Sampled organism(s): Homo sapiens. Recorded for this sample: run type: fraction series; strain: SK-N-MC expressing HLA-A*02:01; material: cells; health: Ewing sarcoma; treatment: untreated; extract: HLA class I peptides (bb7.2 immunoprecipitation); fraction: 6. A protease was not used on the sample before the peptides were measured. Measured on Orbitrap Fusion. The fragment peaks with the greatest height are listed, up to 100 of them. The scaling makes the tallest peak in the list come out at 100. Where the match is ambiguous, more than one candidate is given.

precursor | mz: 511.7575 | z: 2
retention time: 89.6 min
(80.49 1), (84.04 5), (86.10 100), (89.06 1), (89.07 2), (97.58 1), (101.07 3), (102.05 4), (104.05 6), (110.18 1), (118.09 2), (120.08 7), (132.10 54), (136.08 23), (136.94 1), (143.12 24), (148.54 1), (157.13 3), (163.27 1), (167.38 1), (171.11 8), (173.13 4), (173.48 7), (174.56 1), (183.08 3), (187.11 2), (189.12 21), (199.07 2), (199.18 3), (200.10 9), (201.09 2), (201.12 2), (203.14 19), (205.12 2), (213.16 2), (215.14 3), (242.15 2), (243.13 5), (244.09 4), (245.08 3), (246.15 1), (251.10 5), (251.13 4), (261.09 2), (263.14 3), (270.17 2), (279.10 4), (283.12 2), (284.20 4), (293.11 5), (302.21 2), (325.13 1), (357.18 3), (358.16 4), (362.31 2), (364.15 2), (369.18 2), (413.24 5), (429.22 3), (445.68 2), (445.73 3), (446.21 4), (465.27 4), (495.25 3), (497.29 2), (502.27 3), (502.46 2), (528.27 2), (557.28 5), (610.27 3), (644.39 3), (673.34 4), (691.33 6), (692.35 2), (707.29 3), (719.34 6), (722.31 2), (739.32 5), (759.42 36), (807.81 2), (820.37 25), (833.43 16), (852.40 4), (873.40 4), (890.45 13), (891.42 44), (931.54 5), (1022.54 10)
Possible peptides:
  GLIEDYEAL: 99%
Modifications: none | Elemental formula: C46H71N9O17 | Calculated monoisotopic mass: 1021.4968 Da | Precursor mass error: +3.6 ppm | Matched intensity: 61% | Cleavages seen: 7 of 8 | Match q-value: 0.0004 | Protein's organism: Homo sapiens | Neutral mass: 1021.500 Da | Order not fixed by the main ion series: G1-L2
Identified fragments: E-H2O immonium = 84.04 | L/I immonium = 86.10 | E immonium = 102.05 | y1 = 132.10 | Y immonium = 136.08 | a2 = 143.12 | b2 = 171.11 | internal EA-H2O = 183.08 | internal EA = 201.09 | y2 = 203.14 | internal IE-CO = 215.14 | internal IE = 243.13 | internal ED = 245.08 | internal DY-CO = 251.10 | internal DY = 279.10 | b3 = 284.20 | internal YE = 293.11 | internal IED = 358.16 | internal YEA = 364.15 | b4 = 413.24 | y4 = 495.25 | b5 = 528.27 | y5 = 610.27 | b6 = 691.33 | y6 = 739.32 | b7 = 820.37 | y7 = 852.40 | b8-H2O = 873.40 | b8 = 891.42